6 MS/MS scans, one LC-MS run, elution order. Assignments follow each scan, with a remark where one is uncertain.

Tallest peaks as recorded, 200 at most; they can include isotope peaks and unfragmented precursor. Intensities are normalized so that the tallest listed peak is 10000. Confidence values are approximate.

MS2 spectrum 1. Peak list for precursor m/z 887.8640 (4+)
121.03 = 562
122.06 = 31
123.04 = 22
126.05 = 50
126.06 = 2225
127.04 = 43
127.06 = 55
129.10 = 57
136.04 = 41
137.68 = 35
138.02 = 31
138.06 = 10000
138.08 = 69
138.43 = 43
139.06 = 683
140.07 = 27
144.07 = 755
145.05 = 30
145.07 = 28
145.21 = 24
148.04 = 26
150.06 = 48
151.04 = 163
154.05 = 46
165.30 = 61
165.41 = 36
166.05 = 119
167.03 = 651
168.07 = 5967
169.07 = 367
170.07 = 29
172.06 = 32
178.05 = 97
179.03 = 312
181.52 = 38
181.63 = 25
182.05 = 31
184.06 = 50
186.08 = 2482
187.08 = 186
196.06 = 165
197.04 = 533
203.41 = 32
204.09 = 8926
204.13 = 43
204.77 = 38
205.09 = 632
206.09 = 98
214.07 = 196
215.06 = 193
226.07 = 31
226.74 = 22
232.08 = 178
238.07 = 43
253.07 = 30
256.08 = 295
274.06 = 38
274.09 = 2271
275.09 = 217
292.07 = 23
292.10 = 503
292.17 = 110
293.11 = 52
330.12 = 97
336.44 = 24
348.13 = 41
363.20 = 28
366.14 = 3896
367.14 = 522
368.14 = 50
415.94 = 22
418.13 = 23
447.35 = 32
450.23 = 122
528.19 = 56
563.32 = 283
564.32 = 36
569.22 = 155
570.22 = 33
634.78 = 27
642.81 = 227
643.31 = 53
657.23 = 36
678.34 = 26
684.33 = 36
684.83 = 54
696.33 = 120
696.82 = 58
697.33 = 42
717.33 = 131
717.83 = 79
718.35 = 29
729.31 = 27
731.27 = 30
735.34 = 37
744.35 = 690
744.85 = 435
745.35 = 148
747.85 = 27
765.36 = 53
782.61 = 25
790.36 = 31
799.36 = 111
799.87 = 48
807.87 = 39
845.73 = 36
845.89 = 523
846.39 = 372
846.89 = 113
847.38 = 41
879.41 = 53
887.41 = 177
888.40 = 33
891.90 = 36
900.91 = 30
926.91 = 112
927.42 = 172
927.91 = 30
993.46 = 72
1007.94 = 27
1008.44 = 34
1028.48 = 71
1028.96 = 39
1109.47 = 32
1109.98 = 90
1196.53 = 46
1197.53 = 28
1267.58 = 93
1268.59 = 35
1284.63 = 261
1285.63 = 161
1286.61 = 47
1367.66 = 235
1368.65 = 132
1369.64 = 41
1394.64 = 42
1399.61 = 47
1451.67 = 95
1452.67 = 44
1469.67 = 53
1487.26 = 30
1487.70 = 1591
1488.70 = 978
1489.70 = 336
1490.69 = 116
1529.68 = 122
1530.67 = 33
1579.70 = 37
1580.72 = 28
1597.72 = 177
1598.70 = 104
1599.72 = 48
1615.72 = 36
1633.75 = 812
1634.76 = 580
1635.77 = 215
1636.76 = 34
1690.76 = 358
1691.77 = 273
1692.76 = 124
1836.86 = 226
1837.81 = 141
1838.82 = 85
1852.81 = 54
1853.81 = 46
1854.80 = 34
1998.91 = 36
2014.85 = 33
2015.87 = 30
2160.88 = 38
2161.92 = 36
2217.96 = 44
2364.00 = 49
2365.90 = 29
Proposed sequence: YKN(HexNAc5Hex5Fuc1NeuAc1)NSDISSTR isolated at M+1
How sure: 0.90
Runners-up: n/a
Modified residues: an N-glycan of composition HexNAc5Hex5Fuc1NeuAc1 on N3; Molecular formula: C139H227N23O83; Monoisotopic mass: 3546.4249 Da; Bond coverage: 3 of 10; Protein match: Immunoglobulin heavy constant mu (IGHM, P01871); Protein positions: 44-54
Annotated peaks:
ion	m/z
y(4)	450.23
y(5)	563.32
b(2)	292.17
HexNAc fragment	138.06
HexNAc fragment	144.07
HexNAc-2H2O	168.07
HexNAc-H2O	186.08
HexNAc	204.09
NeuAc-H2O	274.09
NeuAc	292.10
HexHexNAc	366.14
Y0 2+	642.81
Y1 2+	744.35
Y2 2+	845.89
Y3 2+	926.91
Y0	1284.63
Y1	1487.70
Y1+Fuc	1633.75
Y2	1690.76
Y2+Fuc	1836.86
HexNAc fragment iso1	139.06
HexNAc fragment iso1	145.07
HexNAc-2H2O iso1	169.07
HexNAc-2H2O iso2	170.07
HexNAc-H2O iso1	187.08
HexNAc iso1	205.09
HexNAc iso2	206.09
NeuAc-H2O iso1	275.09
NeuAc iso1	293.11
HexHexNAc iso1	367.14
HexHexNAc iso2	368.14
y(5) iso1	564.32
Y0 2+ iso1	643.31
Y1 2+ iso1	744.85
Y1 2+ iso2	745.35
Y2 2+ iso1	846.39
Y2 2+ iso2	846.89
Y3 2+ iso1	927.42
Y3 2+ iso2	927.91
Y0 iso1	1285.63
Y1 iso1	1488.70
Y1 iso2	1489.70
Y1+Fuc iso1	1634.76
Y2 iso1	1691.77
Y2 iso2	1692.76

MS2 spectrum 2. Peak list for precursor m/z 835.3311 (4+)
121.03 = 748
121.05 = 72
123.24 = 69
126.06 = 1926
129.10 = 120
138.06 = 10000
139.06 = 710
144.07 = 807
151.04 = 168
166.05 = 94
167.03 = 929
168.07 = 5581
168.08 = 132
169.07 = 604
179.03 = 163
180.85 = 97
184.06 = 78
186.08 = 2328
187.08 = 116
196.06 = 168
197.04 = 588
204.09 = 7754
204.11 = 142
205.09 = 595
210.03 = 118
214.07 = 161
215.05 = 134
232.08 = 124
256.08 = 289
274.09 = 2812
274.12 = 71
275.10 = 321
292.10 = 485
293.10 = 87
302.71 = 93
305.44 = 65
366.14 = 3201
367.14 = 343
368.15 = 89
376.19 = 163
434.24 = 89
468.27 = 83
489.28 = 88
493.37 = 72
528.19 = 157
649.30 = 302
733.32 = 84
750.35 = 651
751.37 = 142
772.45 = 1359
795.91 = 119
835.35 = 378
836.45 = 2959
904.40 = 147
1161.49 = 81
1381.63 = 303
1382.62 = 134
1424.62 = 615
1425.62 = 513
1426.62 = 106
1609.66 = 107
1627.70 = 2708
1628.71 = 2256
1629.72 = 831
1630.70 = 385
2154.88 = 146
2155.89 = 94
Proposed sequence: MDGASN(HexNAc4Hex5NeuAc1)VTC(cam)INSR
How sure: 0.90
Runners-up: n/a
Modified residues: an N-glycan of composition HexNAc4Hex5NeuAc1 on N6 and carbamidomethylation on C9; Molecular formula: C127H212N24O75S2; Monoisotopic mass: 3337.2954 Da; Precursor mass error: -0.0 ppm; Bond coverage: 3 of 12; Protein match: Complement factor H (CFH, P08603); Protein positions: 1024-1036
Annotated peaks:
ion	m/z
y(3)	376.19
y(5)	649.30
y(6)	750.35
HexNAc fragment	138.06
HexNAc fragment	144.07
HexNAc-2H2O	168.07
HexNAc-H2O	186.08
HexNAc	204.09
NeuAc-H2O	274.09
NeuAc	292.10
HexHexNAc	366.14
Hex2HexNAc	528.19
Y0	1424.62
Y1	1627.70
Y4	2154.88
HexNAc fragment iso1	139.06
HexNAc-2H2O iso1	169.07
HexNAc-H2O iso1	187.08
HexNAc iso1	205.09
NeuAc-H2O iso1	275.10
NeuAc iso1	293.10
HexHexNAc iso1	367.14
HexHexNAc iso2	368.15
Y0 iso1	1425.62
Y0 iso2	1426.62
Y1 iso1	1628.71
Y1 iso2	1629.72
Y4 iso1	2155.89

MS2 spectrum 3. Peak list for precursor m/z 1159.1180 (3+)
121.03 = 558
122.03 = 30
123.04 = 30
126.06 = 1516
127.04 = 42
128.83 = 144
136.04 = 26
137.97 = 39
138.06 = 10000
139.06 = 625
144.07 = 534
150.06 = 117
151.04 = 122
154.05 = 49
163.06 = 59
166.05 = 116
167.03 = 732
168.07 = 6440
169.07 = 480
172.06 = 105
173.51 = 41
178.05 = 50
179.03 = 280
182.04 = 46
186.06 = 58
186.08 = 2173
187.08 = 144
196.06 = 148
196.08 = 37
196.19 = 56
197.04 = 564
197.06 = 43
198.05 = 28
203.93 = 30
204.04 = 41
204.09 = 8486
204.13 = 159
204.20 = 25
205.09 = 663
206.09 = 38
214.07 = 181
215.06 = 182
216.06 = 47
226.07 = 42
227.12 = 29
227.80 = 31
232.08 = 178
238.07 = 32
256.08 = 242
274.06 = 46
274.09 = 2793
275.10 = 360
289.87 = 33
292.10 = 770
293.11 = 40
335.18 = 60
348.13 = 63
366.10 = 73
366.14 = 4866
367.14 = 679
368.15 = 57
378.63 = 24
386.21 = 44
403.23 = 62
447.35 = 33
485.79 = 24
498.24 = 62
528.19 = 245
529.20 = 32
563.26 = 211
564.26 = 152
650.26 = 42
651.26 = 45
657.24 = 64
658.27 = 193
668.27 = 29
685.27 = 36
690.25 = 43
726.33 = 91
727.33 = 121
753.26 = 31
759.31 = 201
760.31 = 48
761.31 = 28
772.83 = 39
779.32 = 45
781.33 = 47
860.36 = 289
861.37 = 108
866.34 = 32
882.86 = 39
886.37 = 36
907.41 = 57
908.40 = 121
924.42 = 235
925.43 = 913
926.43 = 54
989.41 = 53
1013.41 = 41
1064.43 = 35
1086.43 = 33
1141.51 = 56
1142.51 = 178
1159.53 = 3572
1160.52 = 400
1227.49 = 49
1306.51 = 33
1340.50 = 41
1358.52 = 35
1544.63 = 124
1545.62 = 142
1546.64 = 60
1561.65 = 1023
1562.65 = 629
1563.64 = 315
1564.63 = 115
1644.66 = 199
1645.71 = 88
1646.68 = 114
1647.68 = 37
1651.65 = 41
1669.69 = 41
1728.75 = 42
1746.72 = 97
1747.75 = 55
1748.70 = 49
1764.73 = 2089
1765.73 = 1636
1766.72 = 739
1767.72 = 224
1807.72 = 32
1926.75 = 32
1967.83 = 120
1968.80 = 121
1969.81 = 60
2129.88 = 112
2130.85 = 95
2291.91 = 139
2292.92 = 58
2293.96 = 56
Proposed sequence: ISEEN(HexNAc4Hex5NeuAc1)ETTC(cam)YMGK
How sure: 0.90
Runners-up: n/a
Modified residues: an N-glycan of composition HexNAc4Hex5NeuAc1 on N5 and carbamidomethylation on C9; Molecular formula: C136H219N21O79S2; Monoisotopic mass: 3474.3206 Da; Precursor mass error: +3.3 ppm; Bond coverage: 4 of 12; Protein match: Complement factor H (CFH, P08603); Protein positions: 907-919
Annotated peaks:
ion	m/z
y(2)	204.13
y(5)	658.27
y(6)	759.31
y(7)	860.36
HexNAc fragment	138.06
HexNAc fragment	144.07
HexNAc-2H2O	168.07
HexNAc-H2O	186.08
HexNAc	204.09
NeuAc-H2O	274.09
NeuAc	292.10
HexHexNAc	366.14
Hex2HexNAc	528.19
Y0	1561.65
Y1	1764.73
Y2	1967.83
Y3	2129.88
Y4	2291.91
HexNAc fragment iso1	139.06
HexNAc-2H2O iso1	169.07
HexNAc-H2O iso1	187.08
HexNAc iso1	205.09
HexNAc iso2	206.09
NeuAc-H2O iso1	275.10
NeuAc iso1	293.11
HexHexNAc iso1	367.14
HexHexNAc iso2	368.15
y(6) iso1	760.31
y(6) iso2	761.31
y(7) iso1	861.37
Y0 iso1	1562.65
Y0 iso2	1563.64
Y0 iso3	1564.63
Y1 iso1	1765.73
Y1 iso2	1766.72
Y1 iso3	1767.72
Y4 iso1	2292.92

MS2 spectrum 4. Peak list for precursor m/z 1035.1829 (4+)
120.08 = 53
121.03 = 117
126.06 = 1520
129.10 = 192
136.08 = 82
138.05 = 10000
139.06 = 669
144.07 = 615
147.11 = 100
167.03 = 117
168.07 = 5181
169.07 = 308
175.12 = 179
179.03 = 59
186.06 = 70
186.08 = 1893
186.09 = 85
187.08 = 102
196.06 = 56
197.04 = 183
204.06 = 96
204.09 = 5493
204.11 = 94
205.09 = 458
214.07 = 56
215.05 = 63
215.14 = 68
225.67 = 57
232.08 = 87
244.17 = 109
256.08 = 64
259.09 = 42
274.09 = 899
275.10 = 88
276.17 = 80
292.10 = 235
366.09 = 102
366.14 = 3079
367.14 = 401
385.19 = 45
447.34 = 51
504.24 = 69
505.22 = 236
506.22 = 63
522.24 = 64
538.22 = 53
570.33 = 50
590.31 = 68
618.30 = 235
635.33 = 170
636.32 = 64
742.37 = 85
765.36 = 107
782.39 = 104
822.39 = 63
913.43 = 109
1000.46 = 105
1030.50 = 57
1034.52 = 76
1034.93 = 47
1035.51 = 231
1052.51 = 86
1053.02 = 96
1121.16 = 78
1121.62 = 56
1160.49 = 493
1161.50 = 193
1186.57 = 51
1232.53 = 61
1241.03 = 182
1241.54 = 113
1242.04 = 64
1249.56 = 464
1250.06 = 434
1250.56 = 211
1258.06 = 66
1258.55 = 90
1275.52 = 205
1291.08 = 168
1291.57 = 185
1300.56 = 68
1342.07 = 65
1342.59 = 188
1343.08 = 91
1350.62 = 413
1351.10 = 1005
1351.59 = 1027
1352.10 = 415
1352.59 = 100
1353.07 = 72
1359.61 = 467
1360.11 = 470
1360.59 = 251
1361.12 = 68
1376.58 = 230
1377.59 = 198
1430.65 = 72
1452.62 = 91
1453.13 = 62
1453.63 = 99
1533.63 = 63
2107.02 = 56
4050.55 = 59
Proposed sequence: no confident match

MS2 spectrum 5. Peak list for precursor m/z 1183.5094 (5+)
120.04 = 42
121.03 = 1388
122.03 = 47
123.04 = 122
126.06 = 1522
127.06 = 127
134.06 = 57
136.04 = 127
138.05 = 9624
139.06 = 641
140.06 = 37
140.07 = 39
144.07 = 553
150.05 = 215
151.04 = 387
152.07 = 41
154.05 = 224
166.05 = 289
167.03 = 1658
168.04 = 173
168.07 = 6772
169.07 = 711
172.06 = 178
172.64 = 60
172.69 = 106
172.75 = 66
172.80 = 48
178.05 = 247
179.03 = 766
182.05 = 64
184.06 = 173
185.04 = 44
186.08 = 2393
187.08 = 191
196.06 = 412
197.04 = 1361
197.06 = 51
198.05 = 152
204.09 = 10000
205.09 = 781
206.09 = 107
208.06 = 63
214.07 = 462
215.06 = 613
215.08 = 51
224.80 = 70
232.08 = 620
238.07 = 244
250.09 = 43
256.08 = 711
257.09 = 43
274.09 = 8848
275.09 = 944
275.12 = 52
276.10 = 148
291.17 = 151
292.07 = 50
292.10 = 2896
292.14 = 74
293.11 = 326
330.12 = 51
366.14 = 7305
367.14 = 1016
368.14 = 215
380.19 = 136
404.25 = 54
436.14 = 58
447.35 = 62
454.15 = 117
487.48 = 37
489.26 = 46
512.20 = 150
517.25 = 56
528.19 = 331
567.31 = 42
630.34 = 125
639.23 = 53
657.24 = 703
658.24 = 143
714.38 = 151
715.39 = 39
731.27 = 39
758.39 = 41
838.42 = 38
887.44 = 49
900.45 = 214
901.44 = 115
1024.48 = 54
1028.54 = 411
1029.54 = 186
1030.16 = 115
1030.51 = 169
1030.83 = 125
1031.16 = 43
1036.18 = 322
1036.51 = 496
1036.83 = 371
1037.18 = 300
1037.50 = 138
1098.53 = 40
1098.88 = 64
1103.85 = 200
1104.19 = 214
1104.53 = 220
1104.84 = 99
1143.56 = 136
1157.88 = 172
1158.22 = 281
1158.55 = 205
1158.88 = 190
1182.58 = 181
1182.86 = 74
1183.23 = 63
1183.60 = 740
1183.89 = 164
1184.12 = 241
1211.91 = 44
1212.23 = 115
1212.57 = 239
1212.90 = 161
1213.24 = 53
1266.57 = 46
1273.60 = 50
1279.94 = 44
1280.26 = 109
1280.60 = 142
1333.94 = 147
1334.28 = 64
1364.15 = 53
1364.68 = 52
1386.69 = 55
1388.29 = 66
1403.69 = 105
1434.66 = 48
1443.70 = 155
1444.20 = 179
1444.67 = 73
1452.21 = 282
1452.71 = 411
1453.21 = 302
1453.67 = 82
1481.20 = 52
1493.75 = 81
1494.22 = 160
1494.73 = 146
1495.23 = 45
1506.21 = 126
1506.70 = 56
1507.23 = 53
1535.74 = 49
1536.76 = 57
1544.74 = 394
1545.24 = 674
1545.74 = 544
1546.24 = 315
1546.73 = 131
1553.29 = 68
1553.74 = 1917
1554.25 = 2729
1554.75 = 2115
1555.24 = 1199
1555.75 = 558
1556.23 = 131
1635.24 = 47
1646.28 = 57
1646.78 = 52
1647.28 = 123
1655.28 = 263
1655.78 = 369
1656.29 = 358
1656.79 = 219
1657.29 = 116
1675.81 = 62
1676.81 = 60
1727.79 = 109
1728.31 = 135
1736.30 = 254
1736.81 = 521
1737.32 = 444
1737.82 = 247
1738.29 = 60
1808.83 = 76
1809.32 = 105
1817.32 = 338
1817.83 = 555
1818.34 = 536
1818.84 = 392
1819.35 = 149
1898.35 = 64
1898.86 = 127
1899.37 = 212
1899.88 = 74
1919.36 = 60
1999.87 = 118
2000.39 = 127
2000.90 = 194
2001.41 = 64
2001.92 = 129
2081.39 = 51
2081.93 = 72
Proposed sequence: ELHHLQEQNVSNAFLDKGEFYIGSK, glycosylated (about 3010 Da of glycan, composition uncertain)
How sure: 0.90
Runners-up: n/a
Annotated peaks:
ion	m/z
y(3)	291.17
y(6)	714.38
y(8)	900.45
y(9)	1028.54
y(10)	1143.56
b(3)	380.19
b(5)	630.34
HexNAc fragment	138.05
HexNAc fragment	144.07
HexNAc-2H2O	168.07
HexNAc-H2O	186.08
HexNAc	204.09
HexHexNAc	366.14
HexHexNAcFuc	512.20
Hex2HexNAc	528.19
Y1 3+	1036.18
Y2 3+	1103.85
Y3 3+	1157.88
Y0 2+	1452.21
Y1 2+	1553.74
Y2 2+	1655.28
Y2+Fuc 2+	1728.31
Y3 2+	1736.30
Y4 2+	1817.32
internal HH	275.12
HexNAc fragment iso1	139.06
HexNAc-2H2O iso1	169.07
HexNAc-H2O iso1	187.08
HexNAc iso1	205.09
HexNAc iso2	206.09
HexHexNAc iso1	367.14
HexHexNAc iso2	368.14
Y1 3+ iso1	1036.51
Y2 3+ iso1	1104.19
Y2 3+ iso2	1104.53
Y3 3+ iso1	1158.22
Y3 3+ iso2	1158.55
Y3 3+ iso3	1158.88
Y0 2+ iso1	1452.71
Y0 2+ iso2	1453.21
Y1 2+ iso1	1554.25
Y1 2+ iso2	1554.75
Y1 2+ iso3	1555.24
Y2 2+ iso1	1655.78
Y2 2+ iso2	1656.29
Y2 2+ iso3	1656.79
Y3 2+ iso1	1736.81
Y3 2+ iso2	1737.32
Y3 2+ iso3	1737.82
Y4 2+ iso1	1817.83
Y4 2+ iso2	1818.34
Y4 2+ iso3	1818.84

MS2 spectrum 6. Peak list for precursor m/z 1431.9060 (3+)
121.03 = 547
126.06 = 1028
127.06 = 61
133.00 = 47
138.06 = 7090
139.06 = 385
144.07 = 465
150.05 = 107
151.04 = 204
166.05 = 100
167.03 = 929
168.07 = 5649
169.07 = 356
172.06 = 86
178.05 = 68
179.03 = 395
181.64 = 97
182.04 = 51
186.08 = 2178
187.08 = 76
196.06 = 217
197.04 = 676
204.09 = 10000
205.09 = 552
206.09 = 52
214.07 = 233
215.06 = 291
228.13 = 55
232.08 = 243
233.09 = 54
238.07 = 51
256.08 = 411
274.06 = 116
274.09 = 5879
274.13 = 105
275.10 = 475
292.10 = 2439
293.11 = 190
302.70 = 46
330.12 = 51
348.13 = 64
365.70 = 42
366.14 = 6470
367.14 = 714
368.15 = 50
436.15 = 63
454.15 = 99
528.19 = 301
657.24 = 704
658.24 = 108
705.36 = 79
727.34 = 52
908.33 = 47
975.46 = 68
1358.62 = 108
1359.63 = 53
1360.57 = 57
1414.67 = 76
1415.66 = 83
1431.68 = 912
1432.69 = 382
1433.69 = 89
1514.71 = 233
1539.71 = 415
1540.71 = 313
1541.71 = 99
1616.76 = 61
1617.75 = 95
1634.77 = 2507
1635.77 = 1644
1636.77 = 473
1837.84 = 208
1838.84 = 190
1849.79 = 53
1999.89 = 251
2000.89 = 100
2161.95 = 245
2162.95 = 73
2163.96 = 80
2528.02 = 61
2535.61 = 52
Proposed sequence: no confident match

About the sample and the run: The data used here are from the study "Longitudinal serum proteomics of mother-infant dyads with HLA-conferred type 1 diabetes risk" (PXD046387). The sample under study is from Homo sapiens. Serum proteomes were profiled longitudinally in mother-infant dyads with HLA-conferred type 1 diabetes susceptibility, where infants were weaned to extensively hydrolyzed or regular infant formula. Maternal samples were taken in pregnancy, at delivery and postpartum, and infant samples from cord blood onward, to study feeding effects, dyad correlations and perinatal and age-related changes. The sample: material: serum; clinical group: HLA-conferred type 1 diabetes risk. Protease for the digest: trypsin. The peptide ions were fragmented by HCD; the mass spectrometer was Q Exactive HF.